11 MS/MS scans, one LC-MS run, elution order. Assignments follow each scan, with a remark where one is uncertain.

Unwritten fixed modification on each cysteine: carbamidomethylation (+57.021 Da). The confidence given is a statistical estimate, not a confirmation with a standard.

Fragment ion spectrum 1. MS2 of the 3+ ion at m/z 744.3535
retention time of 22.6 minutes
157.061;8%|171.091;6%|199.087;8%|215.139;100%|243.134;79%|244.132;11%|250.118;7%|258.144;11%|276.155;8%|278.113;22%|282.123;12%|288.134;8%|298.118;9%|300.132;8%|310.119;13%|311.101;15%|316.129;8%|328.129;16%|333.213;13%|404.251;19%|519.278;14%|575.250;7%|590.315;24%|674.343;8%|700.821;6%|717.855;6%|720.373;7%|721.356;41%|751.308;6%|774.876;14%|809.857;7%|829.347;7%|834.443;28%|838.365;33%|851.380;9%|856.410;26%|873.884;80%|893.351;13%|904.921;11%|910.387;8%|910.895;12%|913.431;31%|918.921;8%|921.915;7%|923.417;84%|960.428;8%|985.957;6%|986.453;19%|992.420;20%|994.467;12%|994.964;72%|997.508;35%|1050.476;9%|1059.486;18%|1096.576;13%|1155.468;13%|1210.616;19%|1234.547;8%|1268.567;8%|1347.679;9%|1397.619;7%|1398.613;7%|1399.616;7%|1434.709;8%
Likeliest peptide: LEYNYNSHNVYIMADKQ[Deamidated]K
Match confidence: good
Competing matches: nothing close
Interpreted peaks:
276.155: y2
404.251: y3
519.278: y4
590.315: y5
721.356: y6
834.443: y7
997.508: y8
1096.576: y9
1210.616: y10
1347.679: y11
674.343: y11++
1434.709: y12
717.855: y12++
774.876: y13++
856.410: y14++
913.431: y15++
994.964: y16++
1059.486: y17++
243.134: b2
1234.547: b10
1397.619: b11
258.144: y2-H2O
904.921: y15-NH3++
985.957: y16-H2O++
986.453: y16-NH3++
1050.476: y17-H2O++
215.139: a2
244.132: int(DK)
250.118: int(YN-CO)
278.113: int(YN)
1398.613: b11 iso1
1399.616: b11 iso2

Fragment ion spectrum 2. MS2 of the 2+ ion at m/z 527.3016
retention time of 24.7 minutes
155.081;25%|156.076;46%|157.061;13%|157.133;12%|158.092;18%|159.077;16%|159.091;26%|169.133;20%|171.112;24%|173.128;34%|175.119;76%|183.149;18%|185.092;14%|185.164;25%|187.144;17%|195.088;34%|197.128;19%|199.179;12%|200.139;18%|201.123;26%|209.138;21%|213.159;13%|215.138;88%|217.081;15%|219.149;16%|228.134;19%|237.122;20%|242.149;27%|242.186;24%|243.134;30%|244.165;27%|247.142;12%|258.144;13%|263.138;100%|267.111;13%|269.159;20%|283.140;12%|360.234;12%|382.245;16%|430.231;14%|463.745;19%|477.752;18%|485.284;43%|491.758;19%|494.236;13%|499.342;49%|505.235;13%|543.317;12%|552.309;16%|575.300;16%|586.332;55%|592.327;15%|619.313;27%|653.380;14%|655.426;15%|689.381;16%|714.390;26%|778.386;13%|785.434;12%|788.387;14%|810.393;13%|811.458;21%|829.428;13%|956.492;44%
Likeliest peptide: no reliable match

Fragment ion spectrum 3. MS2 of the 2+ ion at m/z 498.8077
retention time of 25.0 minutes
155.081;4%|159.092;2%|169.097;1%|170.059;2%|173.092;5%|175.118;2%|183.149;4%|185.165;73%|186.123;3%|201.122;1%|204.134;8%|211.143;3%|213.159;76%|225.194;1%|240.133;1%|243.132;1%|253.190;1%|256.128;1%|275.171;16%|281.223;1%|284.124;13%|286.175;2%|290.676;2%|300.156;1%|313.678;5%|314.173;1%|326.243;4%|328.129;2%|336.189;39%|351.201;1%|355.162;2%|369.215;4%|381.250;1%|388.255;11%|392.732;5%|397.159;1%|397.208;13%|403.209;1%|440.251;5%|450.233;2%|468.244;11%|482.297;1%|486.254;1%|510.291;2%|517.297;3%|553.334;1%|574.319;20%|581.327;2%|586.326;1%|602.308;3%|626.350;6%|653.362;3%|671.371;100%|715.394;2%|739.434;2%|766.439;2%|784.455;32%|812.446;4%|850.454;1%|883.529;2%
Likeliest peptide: unidentified

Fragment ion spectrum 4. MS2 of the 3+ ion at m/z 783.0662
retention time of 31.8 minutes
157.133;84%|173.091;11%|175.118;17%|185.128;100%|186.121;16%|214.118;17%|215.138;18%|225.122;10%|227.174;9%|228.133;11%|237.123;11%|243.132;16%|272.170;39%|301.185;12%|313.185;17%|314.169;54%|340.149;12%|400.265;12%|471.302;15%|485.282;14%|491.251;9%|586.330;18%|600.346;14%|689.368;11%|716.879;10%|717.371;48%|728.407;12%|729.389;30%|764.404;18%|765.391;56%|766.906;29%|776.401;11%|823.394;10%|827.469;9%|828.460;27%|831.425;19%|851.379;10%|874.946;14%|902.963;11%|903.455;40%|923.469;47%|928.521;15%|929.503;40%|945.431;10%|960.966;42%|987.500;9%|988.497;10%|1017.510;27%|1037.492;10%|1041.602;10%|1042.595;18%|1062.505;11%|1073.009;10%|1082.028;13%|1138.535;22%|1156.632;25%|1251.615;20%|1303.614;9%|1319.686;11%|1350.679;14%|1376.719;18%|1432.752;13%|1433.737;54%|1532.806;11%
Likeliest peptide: ALELDGSEVGGYNLTVQ[Deamidated]EAKPR
Match confidence: good
Competing matches: ALELDGSEVGGYN[Deamidated]LTVQEAKPR, speculative
The fragments leave the site open.
Interpreted peaks (top candidate):
175.118: y1
272.170: y2
400.265: y3
471.302: y4
600.346: y5
729.389: y6
828.460: y7
929.503: y8
1042.595: y9
1156.632: y10
1319.686: y11
1376.719: y12
1433.737: y13
717.371: y13++
1532.806: y14
766.906: y14++
831.425: y15++
874.946: y16++
903.455: y17++
960.966: y18++
1017.510: y19++
1082.028: y20++
185.128: b2
314.169: b3
157.133: a2
214.118: int(VGG)
215.138: int(LT)
225.122: int(LE-H2O)
228.133: int(NL)
243.132: int(LE)

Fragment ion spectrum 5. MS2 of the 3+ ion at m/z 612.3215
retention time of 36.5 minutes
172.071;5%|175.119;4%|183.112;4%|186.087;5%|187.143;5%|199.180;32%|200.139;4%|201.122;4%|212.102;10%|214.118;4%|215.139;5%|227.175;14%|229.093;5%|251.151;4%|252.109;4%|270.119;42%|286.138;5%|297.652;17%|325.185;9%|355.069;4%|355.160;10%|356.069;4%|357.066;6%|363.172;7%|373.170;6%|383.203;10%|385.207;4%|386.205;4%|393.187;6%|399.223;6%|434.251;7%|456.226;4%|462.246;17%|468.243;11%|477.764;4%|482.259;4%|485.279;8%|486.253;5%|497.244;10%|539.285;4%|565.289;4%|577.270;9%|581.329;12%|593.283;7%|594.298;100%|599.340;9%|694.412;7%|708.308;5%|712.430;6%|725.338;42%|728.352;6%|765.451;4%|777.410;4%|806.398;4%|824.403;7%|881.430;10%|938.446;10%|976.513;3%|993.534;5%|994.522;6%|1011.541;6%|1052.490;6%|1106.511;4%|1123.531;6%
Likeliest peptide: LLGDVTIANGGVMPNIHN
Match confidence: firm
Competing matches: nothing close
Interpreted peaks:
270.119: y2
383.203: y3
497.244: y4
594.298: y5
297.652: y5++
725.338: y6
363.172: y6++
824.403: y7
881.430: y8
938.446: y9
1052.490: y10
1123.531: y11
227.175: b2
399.223: b4
599.340: b6
712.430: b7
1011.541: b11
252.109: y2-H2O
577.270: y5-NH3
708.308: y6-NH3
1106.511: y11-NH3
581.329: b6-H2O
694.412: b7-H2O
765.451: b8-H2O
993.534: b11-H2O
994.522: b11-NH3
199.180: a2
172.071: int(NG)
183.112: int(VT-H2O)
186.087: int(AN)
187.143: int(TI-CO)
201.122: int(VT)
212.102: int(PN)
214.118: int(GGV)
215.139: int(TI)
229.093: int(NGG)
251.151: int(IH)
286.138: int(LGD)
325.185: int(PNI)
373.170: int(GDVT)
385.207: int(LGDV)
456.226: int(MPNI)
462.246: int(PNIH)

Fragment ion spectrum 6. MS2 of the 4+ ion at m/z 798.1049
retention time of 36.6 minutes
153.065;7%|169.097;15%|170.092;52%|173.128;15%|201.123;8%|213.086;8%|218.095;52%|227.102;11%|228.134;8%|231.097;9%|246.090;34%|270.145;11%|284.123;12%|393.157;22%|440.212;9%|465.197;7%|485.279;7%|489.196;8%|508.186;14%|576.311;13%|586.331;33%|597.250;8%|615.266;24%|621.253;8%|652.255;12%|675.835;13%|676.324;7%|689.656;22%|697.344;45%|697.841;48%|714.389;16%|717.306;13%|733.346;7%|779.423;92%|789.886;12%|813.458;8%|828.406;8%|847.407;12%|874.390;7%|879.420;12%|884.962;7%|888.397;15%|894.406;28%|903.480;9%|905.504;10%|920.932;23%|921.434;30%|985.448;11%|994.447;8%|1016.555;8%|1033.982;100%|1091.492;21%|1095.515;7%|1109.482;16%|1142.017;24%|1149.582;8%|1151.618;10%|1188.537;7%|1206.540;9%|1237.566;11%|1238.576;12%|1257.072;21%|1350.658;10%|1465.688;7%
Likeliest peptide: NMFDPATETDPEFDLDIKDDVKEECSK isolated at M+1
Match confidence: firm
Competing matches: nothing close
Interpreted peaks:
652.255: y5
879.420: y7
440.212: y7++
994.447: y8
1109.482: y9
1237.566: y10
1350.658: y11
675.835: y11++
1465.688: y12
733.346: y12++
789.886: y13++
847.407: y14++
920.932: y15++
985.448: y16++
1033.982: y17++
689.656: y17+++
1091.492: y18++
1142.017: y19++
1206.540: y20++
1257.072: y21++
894.406: y23+++
246.090: b2
393.157: b3
508.186: b4
218.095: a2
169.097: int(PA)
213.086: int(DP)
227.102: int(PE)
231.097: int(TE)
270.145: int(PAT)
284.123: int(DPA)
489.196: int(DPEF)
717.306: int(PEFDLD)
921.434: y15++ iso1
1238.576: y10 iso1

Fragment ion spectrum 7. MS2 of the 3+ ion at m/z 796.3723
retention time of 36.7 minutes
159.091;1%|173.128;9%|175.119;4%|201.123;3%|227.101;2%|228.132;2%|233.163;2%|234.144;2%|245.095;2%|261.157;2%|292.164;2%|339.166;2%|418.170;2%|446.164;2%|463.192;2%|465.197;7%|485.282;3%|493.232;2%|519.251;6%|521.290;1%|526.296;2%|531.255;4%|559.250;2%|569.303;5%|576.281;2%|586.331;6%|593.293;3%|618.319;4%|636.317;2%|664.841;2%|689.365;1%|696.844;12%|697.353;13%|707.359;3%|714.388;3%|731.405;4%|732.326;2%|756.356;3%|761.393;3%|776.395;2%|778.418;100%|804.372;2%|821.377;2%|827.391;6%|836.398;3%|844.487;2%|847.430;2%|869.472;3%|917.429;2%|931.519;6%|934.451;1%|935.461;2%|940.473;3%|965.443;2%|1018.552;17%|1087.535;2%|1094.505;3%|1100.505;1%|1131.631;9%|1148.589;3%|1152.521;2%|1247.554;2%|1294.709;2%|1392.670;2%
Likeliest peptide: IGGNSFSSALLDEEEEADTSVSK isolated at M+2
Match confidence: good
Competing matches: nothing close
Interpreted peaks:
234.144: y2
521.290: y5
636.317: y6
707.359: y7
836.398: y8
965.443: y9
1094.505: y10
228.132: b3
576.281: b6
821.377: b9
934.451: b10
618.319: y6-H2O
559.250: b6-NH3
732.326: b8-H2O
917.429: b10-NH3
935.461: b10 iso1

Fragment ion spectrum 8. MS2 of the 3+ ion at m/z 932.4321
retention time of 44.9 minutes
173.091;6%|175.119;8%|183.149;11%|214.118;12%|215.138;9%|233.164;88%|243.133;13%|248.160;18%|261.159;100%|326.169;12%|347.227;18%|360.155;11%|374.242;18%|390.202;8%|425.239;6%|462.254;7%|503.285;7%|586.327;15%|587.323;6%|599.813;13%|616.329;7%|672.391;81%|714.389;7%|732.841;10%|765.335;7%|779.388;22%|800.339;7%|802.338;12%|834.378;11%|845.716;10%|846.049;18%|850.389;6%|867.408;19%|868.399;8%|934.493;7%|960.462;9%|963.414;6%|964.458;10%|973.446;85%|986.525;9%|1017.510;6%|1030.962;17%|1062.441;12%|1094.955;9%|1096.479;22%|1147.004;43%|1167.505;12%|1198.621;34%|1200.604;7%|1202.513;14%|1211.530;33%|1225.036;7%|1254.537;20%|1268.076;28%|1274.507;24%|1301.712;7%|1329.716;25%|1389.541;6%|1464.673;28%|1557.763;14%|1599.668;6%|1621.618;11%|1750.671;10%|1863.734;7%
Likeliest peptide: LFIQ[Deamidated]TMDPDHEDRFDFDPLDVTK
Match confidence: firm
Competing matches: nothing close
Interpreted peaks:
248.160: y2
347.227: y3
462.254: y4
672.391: y6
934.493: y8
867.408: y14++
973.446: y16++
1030.962: y17++
1096.479: y18++
1147.004: y19++
1211.530: y20++
1268.076: y21++
845.716: y21+++
261.159: b2
374.242: b3
503.285: b4
1225.036: b20++
1202.513: y20-H2O++
586.327: b5-H2O
233.164: a2
215.138: int(IQ[Deamidated]-CO)
243.133: int(IQ[Deamidated])
326.169: int(DPL)
360.155: int(FDP)
390.202: int(FIQ[Deamidated])
425.239: int(PLDV)
846.049: y21+++ iso1

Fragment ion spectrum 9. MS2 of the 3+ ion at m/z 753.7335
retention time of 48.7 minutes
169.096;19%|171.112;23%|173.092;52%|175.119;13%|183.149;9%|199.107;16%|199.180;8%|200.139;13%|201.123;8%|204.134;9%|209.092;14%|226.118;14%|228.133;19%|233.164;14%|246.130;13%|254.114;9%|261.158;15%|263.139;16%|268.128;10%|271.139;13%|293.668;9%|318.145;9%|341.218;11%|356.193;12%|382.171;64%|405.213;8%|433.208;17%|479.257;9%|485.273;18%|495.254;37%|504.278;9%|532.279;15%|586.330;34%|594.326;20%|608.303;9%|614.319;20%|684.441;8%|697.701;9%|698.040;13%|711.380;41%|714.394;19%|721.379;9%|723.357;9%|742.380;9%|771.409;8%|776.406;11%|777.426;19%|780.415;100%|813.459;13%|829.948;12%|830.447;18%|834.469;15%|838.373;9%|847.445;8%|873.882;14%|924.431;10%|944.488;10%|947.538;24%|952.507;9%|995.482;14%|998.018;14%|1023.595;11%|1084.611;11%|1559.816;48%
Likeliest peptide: PAPTSFVPGASYHLLIEAFGGK
Match confidence: firm
Competing matches: nothing close
Interpreted peaks:
204.134: y2
261.158: y3
479.257: y5
608.303: y6
721.379: y7
834.469: y8
1084.611: y10
1559.816: y15
780.415: y15++
829.948: y16++
697.701: y20+++
169.096: b2
771.409: y15-H2O++
226.118: int(PGA)
433.208: int(PTSF)
698.040: y20+++ iso1
830.447: y16++ iso1

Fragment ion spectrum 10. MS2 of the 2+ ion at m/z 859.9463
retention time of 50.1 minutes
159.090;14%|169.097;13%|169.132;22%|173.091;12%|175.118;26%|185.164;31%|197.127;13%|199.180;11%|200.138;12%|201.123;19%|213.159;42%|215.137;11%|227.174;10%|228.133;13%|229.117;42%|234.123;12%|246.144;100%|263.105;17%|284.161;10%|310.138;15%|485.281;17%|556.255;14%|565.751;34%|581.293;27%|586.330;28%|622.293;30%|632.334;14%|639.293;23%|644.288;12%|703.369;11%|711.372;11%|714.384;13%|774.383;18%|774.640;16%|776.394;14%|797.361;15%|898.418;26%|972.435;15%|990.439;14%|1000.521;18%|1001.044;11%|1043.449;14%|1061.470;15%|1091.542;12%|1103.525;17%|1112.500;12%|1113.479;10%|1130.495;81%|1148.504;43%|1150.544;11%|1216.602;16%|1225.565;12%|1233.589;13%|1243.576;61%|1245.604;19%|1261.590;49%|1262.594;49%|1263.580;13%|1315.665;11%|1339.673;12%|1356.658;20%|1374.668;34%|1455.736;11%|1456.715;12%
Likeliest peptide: TGPPDITDTYSLLVLN
Match confidence: firm
Competing matches: nothing close
Interpreted peaks:
246.144: y2
581.293: b6
797.361: b8
898.418: b9
1061.470: b10
1148.504: b11
1261.590: b12
1374.668: b13
229.117: y2-NH3
1043.449: b10-H2O
1130.495: b11-H2O
1243.576: b12-H2O
1356.658: b13-H2O
1455.736: b14-H2O
228.133: a3
1233.589: a12
185.164: int(LV-CO)
197.127: int(IT-H2O)
199.180: int(LL-CO)
201.123: int(SL)
213.159: int(LV)
215.137: int(IT)
227.174: int(LL)
310.138: int(PPD)
639.293: int(PPDITD)
1262.594: b12 iso1

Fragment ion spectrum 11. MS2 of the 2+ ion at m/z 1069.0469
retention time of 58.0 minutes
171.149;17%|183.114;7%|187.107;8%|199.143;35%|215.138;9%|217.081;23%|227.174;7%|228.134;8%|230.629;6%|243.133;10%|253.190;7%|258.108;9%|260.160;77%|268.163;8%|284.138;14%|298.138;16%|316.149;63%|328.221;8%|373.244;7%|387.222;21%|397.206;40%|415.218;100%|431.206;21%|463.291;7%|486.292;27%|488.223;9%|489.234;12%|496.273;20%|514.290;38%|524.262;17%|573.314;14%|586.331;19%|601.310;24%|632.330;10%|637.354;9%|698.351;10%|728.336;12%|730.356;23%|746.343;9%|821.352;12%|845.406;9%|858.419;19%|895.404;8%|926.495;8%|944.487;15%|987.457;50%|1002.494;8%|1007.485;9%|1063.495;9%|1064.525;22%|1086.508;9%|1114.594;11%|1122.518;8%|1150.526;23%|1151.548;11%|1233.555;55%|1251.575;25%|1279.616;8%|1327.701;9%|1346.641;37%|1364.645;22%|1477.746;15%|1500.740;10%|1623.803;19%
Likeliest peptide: VVSEVPWFGIEQEYTLLQ
Match confidence: good
Competing matches: nothing close
Interpreted peaks:
260.160: y2
373.244: y3
637.354: y5
1623.803: y13
199.143: b2
415.218: b4
514.290: b5
944.487: b8
1114.594: b10
1500.740: b13
243.133: y2-NH3
268.163: b3-H2O
397.206: b4-H2O
496.273: b5-H2O
171.149: a2
387.222: a4
486.292: a5
298.138: int(VSE-H2O)
316.149: int(VSE)
328.221: int(TLL)
431.206: int(PWF)
601.310: int(PWFGI)
730.356: int(PWFGIE)

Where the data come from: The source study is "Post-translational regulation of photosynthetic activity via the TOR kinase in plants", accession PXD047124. This sample is of Nicotiana benthamiana origin. Cleaved with trypsin. The mass spectrometer used was Q Exactive, with HCD as the fragmentation method.